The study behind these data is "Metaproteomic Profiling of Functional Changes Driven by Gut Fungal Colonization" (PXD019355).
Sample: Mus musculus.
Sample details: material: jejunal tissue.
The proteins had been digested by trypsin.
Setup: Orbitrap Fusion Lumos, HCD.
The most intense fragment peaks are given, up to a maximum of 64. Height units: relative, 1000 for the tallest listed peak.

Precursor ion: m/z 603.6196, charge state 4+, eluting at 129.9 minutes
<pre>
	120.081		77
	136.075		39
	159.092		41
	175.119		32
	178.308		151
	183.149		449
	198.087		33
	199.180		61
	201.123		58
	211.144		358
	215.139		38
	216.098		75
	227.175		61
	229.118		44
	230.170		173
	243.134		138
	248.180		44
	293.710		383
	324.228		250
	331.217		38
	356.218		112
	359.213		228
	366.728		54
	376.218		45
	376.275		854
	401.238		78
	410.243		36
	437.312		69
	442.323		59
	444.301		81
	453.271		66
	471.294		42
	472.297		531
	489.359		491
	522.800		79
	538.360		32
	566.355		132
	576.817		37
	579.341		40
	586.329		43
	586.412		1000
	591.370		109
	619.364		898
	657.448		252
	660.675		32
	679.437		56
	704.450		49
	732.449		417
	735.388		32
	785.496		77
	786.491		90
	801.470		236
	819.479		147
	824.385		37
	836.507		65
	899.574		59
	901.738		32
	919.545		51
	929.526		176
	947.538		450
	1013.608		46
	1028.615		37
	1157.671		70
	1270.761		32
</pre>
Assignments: [(376.275, "y1 +K[TMT6plex]"), (489.359, "y2 +L"), (586.412, "y3 +P"), (293.710, "y3^2"), (657.448, "y4 +A"), (786.491, "y5 +E"), (899.574, "y6 +L"), (1028.615, "y7 +E"), (359.213, "b1 +[TMT6plex]-E"), (472.297, "b2 +I"), (619.364, "b3 +F"), (732.449, "b4 +L"), (819.479, "b5 +S"), (947.538, "b6 +Q"), (1157.671, "b8 +PI"), (1270.761, "b9 +L"), (801.470, "b5-H2O"), (929.526, "b6-H2O"), (331.217, "a1"), (444.301, "a2"), (591.370, "a3"), (704.450, "a4"), (919.545, "a6"), (183.149, "internal PI-CO"), (198.087, "internal SQ-H2O"), (199.180, "internal IL-CO"), (201.123, "internal LS"), (211.144, "internal PI"), (215.139, "internal LE-CO"), (216.098, "internal SQ"), (227.175, "internal IL"), (243.134, "internal LE"), (324.228, "internal PIL"), (356.218, "internal LLE"), (437.312, "internal PILL"), (566.355, "internal PILLE"), (679.437, "internal PILLEL"), (120.081, "Imm-F"), (230.170, "whole tag")]
Suggested sequence: [TMT6plex]-EIFLSQPILLELEAPLK[TMT6plex] [firm, 99%]
PTMs: a TMT 6/10/11-plex tag on the N-terminus and a TMT 6/10/11-plex tag on K17; Elemental formula: C109[13C]8H193N21[15N]2O30; Monoisotopic mass: 2410.4493 Da; Matched intensity: 87%; Bonds covered: 15 of 16; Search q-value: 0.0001; Precursor neutral mass: 2410.449 Da; Stretches of unproven order: P7-I8